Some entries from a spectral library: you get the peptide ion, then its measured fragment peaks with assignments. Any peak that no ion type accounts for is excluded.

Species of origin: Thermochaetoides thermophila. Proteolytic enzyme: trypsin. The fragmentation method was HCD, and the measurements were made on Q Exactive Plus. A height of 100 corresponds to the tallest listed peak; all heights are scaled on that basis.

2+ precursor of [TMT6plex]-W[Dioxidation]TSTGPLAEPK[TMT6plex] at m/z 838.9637
230.170 / 53 = cleaved tag
376.275 / 10 = y1
448.238 / 49 = b1
473.327 / 100 = y2
549.286 / 11 = b2
584.358 / 8 = y3-H2O
602.370 / 15 = y3
608.324 / 3 = a3
618.307 / 2 = b3-H2O
636.318 / 12 = b3
673.408 / 10 = y4
709.368 / 4 = a4
719.354 / 5 = b4-H2O
737.365 / 14 = b4
776.376 / 3 = b5-H2O
786.486 / 3 = y5
794.386 / 19 = b5
829.961 / 24 = parent-H2O 2+
883.545 / 12 = y6
940.566 / 17 = y7
976.533 / 7 = a7
1004.521 / 14 = b7
1041.619 / 9 = y8
1075.559 / 20 = b8
1128.643 / 9 = y9
1176.605 / 4 = a9
1186.597 / 4 = b9-H2O
1204.602 / 40 = b9
1211.677 / 3 = y10-H2O
1229.689 / 23 = y10
Reliability: 90%

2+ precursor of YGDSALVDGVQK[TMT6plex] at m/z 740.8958
136.075 / 22 = immonium Y
159.076 / 4 = internal SA
221.092 / 5 = b2
230.169 / 25 = cleaved tag
242.076 / 5 = internal GDS-H2O
254.149 / 3 = internal SAL-H2O
256.092 / 4 = internal DSA-H2O
260.086 / 4 = internal GDS
272.124 / 3 = internal VDG
272.159 / 9 = internal SAL
274.102 / 4 = internal DSA
331.123 / 9 = internal GDSA
336.118 / 16 = b3
376.274 / 25 = y1
387.187 / 3 = internal DSAL
405.139 / 4 = b4-H2O
423.150 / 5 = b4
466.191 / 5 = a5
476.177 / 7 = b5-H2O
487.306 / 6 = y2-NH3
494.187 / 11 = b5
504.333 / 37 = y2
579.277 / 6 = a6
589.260 / 4 = b6-H2O
603.401 / 9 = y3
607.271 / 8 = b6
660.422 / 64 = y4
757.440 / 3 = y5-H2O
775.449 / 100 = y5
856.508 / 4 = y6-H2O
874.517 / 63 = y6
987.601 / 30 = y7
1058.638 / 7 = y8
Reliability: 99%

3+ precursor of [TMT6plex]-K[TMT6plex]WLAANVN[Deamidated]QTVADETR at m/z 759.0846
175.119 / 16 = y1
230.170 / 26 = cleaved tag
276.166 / 34 = y2
294.216 / 10 = b1 2+
387.255 / 21 = b2 2+
405.208 / 29 = y3
443.798 / 44 = b3 2+
479.317 / 50 = b4 2+
514.835 / 43 = b5 2+
571.857 / 100 = b6 2+
591.272 / 16 = y5
621.391 / 47 = b7 2+
678.904 / 71 = b8 2+
690.339 / 13 = y6
742.935 / 20 = b9 2+
753.083 / 15 = parent-H2O 3+
753.413 / 42 = parent-NH3 3+
791.389 / 34 = y7
793.462 / 14 = b10 2+
886.589 / 9 = b3
902.424 / 18 = y8-NH3
919.447 / 56 = y8
936.023 / 10 = b13 2+
957.628 / 8 = b4
1034.473 / 72 = y9
1133.538 / 14 = y10
1142.711 / 14 = b6
1247.587 / 10 = y11
1318.618 / 11 = y12
1389.663 / 12 = y13
Reliability: 99%

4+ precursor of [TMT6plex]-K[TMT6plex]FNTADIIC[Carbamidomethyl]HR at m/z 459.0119
110.071 / 2 = immonium H
120.081 / 1 = immonium F
133.043 / 2 = immonium C(cam)
158.092 / 1 = y1-NH3
175.119 / 9 = y1
230.170 / 2 = cleaved tag
236.607 / 2 = y3 2+
293.149 / 2 = y4 2+
294.217 / 2 = b1 2+
295.151 / 2 = y2-NH3
298.096 / 3 = internal C[Carbamidomethyl]H
312.177 / 6 = y2
367.751 / 6 = b2 2+
424.772 / 13 = b3 2+
455.181 / 3 = y3-NH3
466.291 / 4 = b4-H2O 2+
472.207 / 35 = y3
475.296 / 14 = b4 2+
510.815 / 6 = b5 2+
559.323 / 1 = b6-H2O 2+
559.817 / 2 = b6-NH3 2+
568.328 / 100 = b6 2+
585.291 / 20 = y4
624.870 / 8 = b7 2+
698.376 / 4 = y5
813.403 / 6 = y6
1135.651 / 1 = b6
Reliability: 99%